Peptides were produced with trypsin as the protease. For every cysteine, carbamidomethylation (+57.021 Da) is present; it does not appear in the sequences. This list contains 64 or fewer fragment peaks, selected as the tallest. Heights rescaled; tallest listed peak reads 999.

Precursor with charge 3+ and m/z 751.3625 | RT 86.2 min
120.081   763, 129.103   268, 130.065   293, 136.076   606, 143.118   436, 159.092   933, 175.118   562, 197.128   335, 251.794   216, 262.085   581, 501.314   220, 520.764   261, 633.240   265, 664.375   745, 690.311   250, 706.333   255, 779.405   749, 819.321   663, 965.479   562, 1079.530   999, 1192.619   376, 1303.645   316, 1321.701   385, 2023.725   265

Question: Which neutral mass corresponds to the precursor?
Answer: 2251.066 Da, found by subtracting 1.00728 from the m/z and multiplying the difference by 3.

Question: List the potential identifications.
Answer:
* NM[Oxidation]AWNWIQLNWDYLVNR | very strong, 99%

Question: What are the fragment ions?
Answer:
136.076: Imm-Y
159.092: Imm-W
175.118: y1
262.085: b2
501.314: y4
633.240: b5
664.375: y5
779.405: y6
819.321: b6
965.479: y7
1079.530: y8
1192.619: y9
1303.645: y10-NH3